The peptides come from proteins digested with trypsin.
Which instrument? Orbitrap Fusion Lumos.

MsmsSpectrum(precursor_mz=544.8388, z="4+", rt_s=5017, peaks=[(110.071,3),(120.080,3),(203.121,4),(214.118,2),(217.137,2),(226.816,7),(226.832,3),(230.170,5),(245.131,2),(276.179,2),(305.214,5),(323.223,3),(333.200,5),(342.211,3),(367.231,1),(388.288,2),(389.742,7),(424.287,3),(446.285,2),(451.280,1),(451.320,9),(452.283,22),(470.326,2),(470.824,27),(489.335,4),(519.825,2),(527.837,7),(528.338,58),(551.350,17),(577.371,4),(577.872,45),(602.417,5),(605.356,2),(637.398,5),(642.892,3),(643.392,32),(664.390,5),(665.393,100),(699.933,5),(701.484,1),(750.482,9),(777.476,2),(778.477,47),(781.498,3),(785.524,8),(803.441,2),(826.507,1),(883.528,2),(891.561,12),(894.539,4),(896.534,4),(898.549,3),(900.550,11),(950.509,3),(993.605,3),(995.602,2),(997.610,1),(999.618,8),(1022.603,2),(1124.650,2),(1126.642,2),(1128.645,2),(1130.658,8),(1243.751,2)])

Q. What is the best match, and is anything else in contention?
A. [+304.2071]-FVNILMVDGK[+304.2071]K[+304.2071] (prob. 99%)

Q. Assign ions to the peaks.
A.
120.08  immonium F
214.12  int(VN)
217.14  int(LM-CO)
245.13  int(LM)
305.21  whole tag
424.29  a(1)
451.32  y(1)
452.28  b(1)
470.82  y(3)++
519.83  y(4)-NH3++
528.34  y(4)++
551.35  b(2)
577.87  y(5)++
605.36  int(DGK[+304.2071])
637.40  a(3)
643.39  y(6)++
665.39  b(3)
699.93  y(7)++
750.48  a(4)
778.48  b(4)
891.56  b(5)
1022.60  b(6)

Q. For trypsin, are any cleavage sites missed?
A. 1, located after K10.

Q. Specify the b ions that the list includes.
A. b1, b2, b3, b4, b5 and b6.